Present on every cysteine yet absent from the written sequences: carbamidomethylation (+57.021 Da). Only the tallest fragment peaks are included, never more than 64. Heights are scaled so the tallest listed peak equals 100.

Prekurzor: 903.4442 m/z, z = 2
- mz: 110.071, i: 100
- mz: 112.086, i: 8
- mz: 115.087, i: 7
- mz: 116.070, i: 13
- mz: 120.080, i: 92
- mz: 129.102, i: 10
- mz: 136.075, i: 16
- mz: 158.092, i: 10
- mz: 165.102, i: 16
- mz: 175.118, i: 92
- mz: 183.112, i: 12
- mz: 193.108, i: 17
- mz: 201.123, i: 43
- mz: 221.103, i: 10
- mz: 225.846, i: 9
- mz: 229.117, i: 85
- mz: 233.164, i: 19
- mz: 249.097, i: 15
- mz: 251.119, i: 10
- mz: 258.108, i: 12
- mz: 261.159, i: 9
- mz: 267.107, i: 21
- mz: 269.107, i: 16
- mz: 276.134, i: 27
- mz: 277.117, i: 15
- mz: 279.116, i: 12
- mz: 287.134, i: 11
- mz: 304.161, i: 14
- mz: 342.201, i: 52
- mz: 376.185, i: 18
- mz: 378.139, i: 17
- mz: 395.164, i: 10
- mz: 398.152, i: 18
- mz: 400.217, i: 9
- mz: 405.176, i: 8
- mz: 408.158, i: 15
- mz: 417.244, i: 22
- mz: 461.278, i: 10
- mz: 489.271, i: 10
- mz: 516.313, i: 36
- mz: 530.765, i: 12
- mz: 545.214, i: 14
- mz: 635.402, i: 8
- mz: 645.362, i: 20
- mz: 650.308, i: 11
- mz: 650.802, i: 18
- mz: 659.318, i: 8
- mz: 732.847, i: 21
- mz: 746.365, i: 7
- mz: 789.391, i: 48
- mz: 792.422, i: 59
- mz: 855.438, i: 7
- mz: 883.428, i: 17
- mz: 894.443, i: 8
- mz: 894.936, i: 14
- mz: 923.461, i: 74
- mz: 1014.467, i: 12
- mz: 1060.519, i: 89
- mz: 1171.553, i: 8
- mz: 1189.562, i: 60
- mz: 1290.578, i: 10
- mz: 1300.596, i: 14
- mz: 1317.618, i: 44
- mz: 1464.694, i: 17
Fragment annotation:
* 175.118 = y1 +R
* 304.161 = y2 +E
* 417.244 = y3 +L
* 516.313 = y4 +V
* 792.422 = y6 +FE
* 923.461 = y7 +M
* 1060.519 = y8 +H
* 530.765 = y8^2
* 1189.562 = y9 +E
* 1317.618 = y10 +Q
* 659.318 = y10^2
* 1464.694 = y11 +F
* 732.847 = y11^2
* 789.391 = y12^2 +L
* 229.117 = b2 +LD
* 342.201 = b3 +L
* 489.271 = b4 +F
* 746.365 = b6 +QE
* 883.428 = b7 +H
* 1014.467 = b8 +M
* 1290.578 = b10 +FE
* 158.092 = y1-NH3
* 287.134 = y2-NH3
* 400.217 = y3-NH3
* 1171.553 = y9-H2O
* 1300.596 = y10-NH3
* 650.308 = y10-H2O^2
* 650.802 = y10-NH3^2
* 201.123 = a2
* 461.278 = a4
* 855.438 = a7
* 894.443 = p-H2O^2
* 894.936 = p-NH3^2
* 233.164 = internal-LF-CO
* 249.097 = internal-EH-H2O
* 251.119 = internal-MF-CO
* 258.108 = internal-QE
* 261.159 = internal-LF
* 267.107 = internal-EH
* 269.107 = internal-HM
* 276.134 = internal-FQ
* 277.117 = internal-FE
* 279.116 = internal-MF
* 376.185 = internal-DLF
* 395.164 = internal-QEH
* 405.176 = internal-FQE
* 408.158 = internal-MFE
* 545.214 = internal-EHMF
* 110.071 = immonium H
* 112.086 = immonium R-NH3
* 120.080 = immonium F
Proposed sequence: LDLFQEHMFEVLER - 0.99
Formula: C82H124N20O24S | Monoisotopic mass: 1804.8818 Da | Share of listed intensity explained: 89% | Bonds covered: 11 of 13 | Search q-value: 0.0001 | Precursor neutral mass: 1804.874 Da

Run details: The sample derives from Homo sapiens. Sample conditions: strain: Expi293F; material: purified recombinant PBAF complex bound to acetylated nucleosome; treatment: DSS cross-linking with ADP-BeF3. Protease for the digest: trypsin. Instrument: Q Exactive, HCD.